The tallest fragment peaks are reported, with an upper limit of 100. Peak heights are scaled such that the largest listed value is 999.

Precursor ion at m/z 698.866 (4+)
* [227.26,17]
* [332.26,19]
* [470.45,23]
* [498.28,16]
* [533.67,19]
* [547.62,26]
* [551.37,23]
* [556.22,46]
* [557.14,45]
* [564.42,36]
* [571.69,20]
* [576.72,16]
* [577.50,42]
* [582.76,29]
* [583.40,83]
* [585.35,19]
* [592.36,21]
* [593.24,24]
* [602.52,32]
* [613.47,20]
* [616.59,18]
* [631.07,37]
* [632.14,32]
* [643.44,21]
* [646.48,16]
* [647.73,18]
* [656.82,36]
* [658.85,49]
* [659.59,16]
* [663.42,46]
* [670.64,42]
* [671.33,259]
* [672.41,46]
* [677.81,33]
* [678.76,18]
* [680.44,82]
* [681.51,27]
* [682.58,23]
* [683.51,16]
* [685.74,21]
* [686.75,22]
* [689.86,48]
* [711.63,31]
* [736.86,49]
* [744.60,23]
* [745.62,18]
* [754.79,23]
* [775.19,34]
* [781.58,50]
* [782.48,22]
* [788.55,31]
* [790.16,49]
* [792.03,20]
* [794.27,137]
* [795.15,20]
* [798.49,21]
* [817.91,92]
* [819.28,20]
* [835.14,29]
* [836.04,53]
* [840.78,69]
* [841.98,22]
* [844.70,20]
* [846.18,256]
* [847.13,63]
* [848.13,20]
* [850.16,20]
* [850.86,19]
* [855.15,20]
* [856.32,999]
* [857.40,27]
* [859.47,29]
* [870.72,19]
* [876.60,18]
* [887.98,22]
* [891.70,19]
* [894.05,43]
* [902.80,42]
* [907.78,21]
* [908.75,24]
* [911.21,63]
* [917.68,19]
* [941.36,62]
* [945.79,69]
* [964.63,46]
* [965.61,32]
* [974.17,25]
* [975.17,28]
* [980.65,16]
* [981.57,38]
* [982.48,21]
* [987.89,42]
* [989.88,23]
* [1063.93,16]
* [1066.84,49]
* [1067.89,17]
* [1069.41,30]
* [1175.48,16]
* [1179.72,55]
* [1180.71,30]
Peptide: IIDAGDAYGLIPC[+57.0215]GLGARDTLRFEAK (99%)
Modifications: carbamidomethylation on C13
Elemental formula: C123H198N34O38S
Calculated mass: 2791.4327 Da
Bonds covered: 4 of 25
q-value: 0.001
Residues whose order the peaks leave open: A4-I11, P12-C13, G14-K26
Peak identities: 671.33 (b13-H2O(2+)), 680.44 (b13(2+)), 794.27 (b16(2+) or y22(3+)), 817.91 (y23(3+)), 846.18 (y15(2+)), 856.32 (y24(3+))

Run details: The biological material was derived from Bacillus subtilis subsp. subtilis str. 168. The sample: strain: 168 trp+; material: cells (intracellular proteins); extract: Lys-C digest; method: LTQ Orbitrap Elite, CID. Peptide fragmentation: CID. Fragment m/z values are accurate only to about 0.5.